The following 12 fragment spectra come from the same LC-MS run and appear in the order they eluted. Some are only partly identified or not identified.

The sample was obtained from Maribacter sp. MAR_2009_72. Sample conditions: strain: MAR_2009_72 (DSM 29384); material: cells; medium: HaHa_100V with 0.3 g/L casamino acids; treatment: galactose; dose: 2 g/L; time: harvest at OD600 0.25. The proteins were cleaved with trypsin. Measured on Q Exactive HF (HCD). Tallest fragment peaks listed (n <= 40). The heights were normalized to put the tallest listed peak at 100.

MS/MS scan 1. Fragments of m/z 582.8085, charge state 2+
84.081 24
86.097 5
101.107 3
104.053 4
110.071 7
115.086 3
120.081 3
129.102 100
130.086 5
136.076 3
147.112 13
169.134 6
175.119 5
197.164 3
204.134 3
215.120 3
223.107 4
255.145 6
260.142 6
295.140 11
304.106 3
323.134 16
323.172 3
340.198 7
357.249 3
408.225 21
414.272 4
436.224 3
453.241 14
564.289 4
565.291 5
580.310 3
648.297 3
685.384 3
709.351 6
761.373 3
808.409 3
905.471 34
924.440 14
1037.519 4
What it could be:
#1 MKPVENYGVK (highly likely, 90%)
Calculated mass: 1163.6009 Da | Intensity explained: 58% | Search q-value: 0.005 | Observed mass: 1163.602 Da | Order not fixed by the main ion series: M1-K2, P3-V4, N6-V9
What each peak is: 129.102 y1-H2O, 905.471 y8, 84.081 K-NH3 immonium, 453.241 y8 2+, 147.112 y1, 260.142 b2, 709.351 y6, 130.086 y1-NH3, 104.053 M immonium, 101.107 K immonium, 580.310 y5, 136.076 Y immonium

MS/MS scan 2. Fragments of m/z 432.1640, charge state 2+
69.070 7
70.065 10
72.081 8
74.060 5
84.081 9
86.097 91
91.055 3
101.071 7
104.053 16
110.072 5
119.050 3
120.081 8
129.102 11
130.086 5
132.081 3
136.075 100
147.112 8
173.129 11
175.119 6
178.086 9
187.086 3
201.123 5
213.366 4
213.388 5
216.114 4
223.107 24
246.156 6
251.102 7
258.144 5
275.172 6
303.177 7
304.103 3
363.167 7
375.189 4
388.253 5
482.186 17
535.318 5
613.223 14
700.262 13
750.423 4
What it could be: no reliable match
Observed mass: 862.313 Da

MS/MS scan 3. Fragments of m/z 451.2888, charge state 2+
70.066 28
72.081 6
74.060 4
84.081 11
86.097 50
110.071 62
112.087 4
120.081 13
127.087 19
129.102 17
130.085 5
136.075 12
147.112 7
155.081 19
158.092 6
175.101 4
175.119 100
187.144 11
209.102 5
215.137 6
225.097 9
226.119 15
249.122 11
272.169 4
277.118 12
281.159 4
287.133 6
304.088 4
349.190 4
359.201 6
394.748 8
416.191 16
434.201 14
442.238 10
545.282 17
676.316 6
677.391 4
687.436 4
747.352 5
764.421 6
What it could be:
#1 ITLKDIAK (about even, 50%)
Observed mass: 900.563 Da
What each peak is: 86.097 L/I immonium, 129.102 y1-H2O, 84.081 K-NH3 immonium, 187.144 a2, 394.748 y7 2+, 147.112 y1, 215.137 b2, 130.085 y1-NH3, 687.436 y6, 74.060 T immonium

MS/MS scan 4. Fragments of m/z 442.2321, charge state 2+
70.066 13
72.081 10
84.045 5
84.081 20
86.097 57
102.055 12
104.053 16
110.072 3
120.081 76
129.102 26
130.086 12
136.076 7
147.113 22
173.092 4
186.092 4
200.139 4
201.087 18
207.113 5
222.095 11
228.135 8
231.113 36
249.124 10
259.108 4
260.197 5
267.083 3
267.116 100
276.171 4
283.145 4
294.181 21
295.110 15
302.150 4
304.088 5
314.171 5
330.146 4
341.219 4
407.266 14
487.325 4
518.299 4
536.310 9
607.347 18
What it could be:
#1 EFAELFK (highly likely, 95%)
Calculated mass: 882.4487 Da | Intensity explained: 57% | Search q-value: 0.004 | Observed mass: 882.450 Da | Order not fixed by the main ion series: E1-F2
What each peak is: 120.081 F immonium, 86.097 L/I immonium, 129.102 y1-H2O, 147.113 y1, 294.181 y2, 84.081 K-NH3 immonium, 201.087 internal AE, 607.347 y5, 407.266 y3, 130.086 y1-NH3, 102.055 a1, 249.124 a2, 536.310 y4, 314.171 internal AEL, 84.045 E-H2O immonium, 259.108 b2-H2O, 518.299 y4-H2O, 330.146 b3-H2O, 173.092 internal AE-CO, 276.171 y2-H2O

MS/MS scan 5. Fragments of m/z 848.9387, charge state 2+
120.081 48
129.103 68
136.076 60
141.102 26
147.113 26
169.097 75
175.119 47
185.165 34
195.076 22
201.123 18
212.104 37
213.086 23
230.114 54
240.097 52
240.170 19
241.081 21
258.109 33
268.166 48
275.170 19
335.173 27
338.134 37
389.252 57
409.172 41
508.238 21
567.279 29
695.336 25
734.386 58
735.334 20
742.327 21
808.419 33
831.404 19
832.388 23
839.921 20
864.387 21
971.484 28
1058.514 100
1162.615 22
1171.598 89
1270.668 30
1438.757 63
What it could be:
#1 QEPAVLSYLQYEGAK as its M+1 isotope (highly likely, 90%)
Calculated mass: 1694.8516 Da | Intensity explained: 67% | Observed mass: 1695.863 Da (M+1 peak) | Order not fixed by the main ion series: Q1-E2, P3-A4, Y11-E12, G13-A14
What each peak is: 1058.514 y9, 1171.598 y10, 169.097 internal PA, 129.103 y1-H2O, 1438.757 y13, 136.076 Y immonium, 230.114 a2, 240.097 b2-H2O, 268.166 internal PAV, 409.172 b4-NH3, 338.134 b3-NH3, 808.419 y7, 258.109 b2, 1270.668 y11, 567.279 y5, 971.484 y8, 141.102 internal PA-CO, 147.113 y1, 695.336 y6, 508.238 b5-NH3, 241.081 b2-NH3, 839.921 precursor-NH3 2+, 275.170 y3, 201.123 y2-NH3

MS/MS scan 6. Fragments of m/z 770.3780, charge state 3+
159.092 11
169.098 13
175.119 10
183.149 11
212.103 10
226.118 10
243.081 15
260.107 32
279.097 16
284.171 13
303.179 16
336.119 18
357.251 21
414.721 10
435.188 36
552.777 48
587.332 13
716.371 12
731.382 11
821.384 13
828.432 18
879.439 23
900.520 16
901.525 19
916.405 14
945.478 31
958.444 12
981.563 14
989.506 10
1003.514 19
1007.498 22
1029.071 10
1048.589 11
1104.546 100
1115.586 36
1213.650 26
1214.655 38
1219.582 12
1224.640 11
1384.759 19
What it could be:
#1 MEYEDASVGLVGIGLQHDFTK (about even, 60%)
Observed mass: 2308.112 Da
What each peak is: 1214.655 y11, 1115.586 y10, 945.478 y8, 1384.759 y13, 243.081 b2-H2O

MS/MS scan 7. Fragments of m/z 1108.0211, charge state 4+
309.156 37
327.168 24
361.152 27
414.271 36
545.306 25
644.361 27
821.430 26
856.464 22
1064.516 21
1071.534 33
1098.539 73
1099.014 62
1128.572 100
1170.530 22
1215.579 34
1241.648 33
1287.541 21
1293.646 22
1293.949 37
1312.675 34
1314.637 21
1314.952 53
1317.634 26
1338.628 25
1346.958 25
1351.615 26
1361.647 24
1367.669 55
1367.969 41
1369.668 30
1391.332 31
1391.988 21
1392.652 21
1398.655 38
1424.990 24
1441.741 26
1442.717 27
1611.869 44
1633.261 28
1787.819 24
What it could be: not identified
Observed mass: 4428.055 Da

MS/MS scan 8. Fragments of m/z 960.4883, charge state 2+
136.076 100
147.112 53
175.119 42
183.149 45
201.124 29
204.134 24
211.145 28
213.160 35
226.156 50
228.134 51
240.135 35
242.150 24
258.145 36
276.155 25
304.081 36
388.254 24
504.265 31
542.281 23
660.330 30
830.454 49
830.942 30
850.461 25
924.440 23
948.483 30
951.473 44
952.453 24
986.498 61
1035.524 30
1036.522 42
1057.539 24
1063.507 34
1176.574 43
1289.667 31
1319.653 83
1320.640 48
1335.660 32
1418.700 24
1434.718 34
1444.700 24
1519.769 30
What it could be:
#1 EMPKVDEDLLFVIDEK (highly likely, 90%)
Calculated mass: 1918.9598 Da | Intensity explained: 17% | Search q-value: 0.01 | Observed mass: 1918.962 Da | Order not fixed by the main ion series: E1-K4, D6-V12, I13-D14
What each peak is: 147.112 y1, 951.473 precursor-H2O 2+, 258.145 y2-H2O, 1434.718 y12, 1335.660 y11, 504.265 y4, 276.155 y2

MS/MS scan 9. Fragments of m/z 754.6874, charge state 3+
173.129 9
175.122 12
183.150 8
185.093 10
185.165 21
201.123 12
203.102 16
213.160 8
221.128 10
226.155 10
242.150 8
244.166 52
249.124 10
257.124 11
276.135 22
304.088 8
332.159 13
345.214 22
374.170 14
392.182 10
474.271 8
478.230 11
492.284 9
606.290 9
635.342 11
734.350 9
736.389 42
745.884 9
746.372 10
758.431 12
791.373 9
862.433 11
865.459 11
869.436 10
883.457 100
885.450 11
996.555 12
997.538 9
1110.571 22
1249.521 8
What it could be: unknown
Observed mass: 2261.040 Da

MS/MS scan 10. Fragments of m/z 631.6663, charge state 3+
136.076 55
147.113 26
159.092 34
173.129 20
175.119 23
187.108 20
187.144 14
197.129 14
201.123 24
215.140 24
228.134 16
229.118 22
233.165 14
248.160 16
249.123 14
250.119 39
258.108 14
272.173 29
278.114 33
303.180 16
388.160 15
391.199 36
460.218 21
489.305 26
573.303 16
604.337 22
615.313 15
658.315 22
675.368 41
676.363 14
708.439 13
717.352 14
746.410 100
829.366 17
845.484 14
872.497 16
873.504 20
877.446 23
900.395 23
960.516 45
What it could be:
#1 NYLSINDIDVLSNWVK (highly likely, 90%)
Calculated mass: 1891.9680 Da | Intensity explained: 42% | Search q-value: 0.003 | Observed mass: 1891.977 Da | Order not fixed by the main ion series: N1-Y2, S4-I8, V10-V15
What each peak is: 136.076 Y immonium, 960.516 y8, 250.119 a2, 391.199 b3, 159.092 W immonium, 278.114 b2, 147.113 y1, 201.123 internal LS, 229.118 internal DI, 460.218 b4-H2O, 173.129 internal LS-CO, 573.303 b5-H2O, 228.134 internal IN, 388.160 internal SNW, 845.484 y7

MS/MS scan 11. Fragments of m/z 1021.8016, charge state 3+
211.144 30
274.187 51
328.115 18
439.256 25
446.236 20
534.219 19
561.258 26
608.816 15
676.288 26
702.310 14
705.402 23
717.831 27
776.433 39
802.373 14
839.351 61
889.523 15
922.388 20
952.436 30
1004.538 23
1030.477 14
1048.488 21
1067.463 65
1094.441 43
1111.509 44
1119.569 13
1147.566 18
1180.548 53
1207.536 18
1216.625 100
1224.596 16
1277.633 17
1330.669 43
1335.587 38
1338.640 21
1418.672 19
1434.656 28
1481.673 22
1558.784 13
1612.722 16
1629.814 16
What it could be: no confident match
Observed mass: 3062.383 Da

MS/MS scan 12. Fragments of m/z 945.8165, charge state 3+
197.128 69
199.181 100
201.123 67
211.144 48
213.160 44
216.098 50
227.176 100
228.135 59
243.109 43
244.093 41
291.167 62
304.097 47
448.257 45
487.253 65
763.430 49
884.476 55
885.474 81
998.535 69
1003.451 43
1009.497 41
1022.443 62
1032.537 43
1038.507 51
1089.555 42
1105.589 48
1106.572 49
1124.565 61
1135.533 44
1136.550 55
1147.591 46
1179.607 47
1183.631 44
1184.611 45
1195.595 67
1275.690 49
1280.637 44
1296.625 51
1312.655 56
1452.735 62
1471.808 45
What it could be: unassigned
Observed mass: 2834.428 Da